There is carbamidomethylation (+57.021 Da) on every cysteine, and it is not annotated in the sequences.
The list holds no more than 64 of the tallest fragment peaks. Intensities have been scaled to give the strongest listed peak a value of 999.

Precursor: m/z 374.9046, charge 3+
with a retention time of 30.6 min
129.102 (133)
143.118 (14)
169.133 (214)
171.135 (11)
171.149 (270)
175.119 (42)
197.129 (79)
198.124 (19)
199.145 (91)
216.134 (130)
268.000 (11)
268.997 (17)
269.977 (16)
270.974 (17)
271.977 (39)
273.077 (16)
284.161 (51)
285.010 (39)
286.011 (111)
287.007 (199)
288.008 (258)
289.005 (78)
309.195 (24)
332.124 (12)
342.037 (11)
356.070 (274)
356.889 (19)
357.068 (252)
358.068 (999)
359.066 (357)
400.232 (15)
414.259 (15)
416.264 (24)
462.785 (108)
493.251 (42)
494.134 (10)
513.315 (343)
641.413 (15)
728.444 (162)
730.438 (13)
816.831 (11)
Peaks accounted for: {"175.12": "y1", "416.26": "y4", "513.32": "y5", "641.41": "y6", "728.44": "y7", "414.26": "y8(2+)", "462.79": "y9(2+)", "199.15": "b2", "171.15": "a2", "284.16": "int PVS"}
Suggested sequence: VVPVSKPGALR
Probability correct: 0.99
Chemical formula: C51H91N15O13 | Theoretical neutral mass: 1121.6921 Da | Mass error: -0.1 ppm | Share of listed intensity explained: 25% | Protein match: Telethonin (TCAP, O15273) | Location: 143-153 | Protein's organism: Homo sapiens

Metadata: Biological source: Homo sapiens. Fragmentation technique: HCD.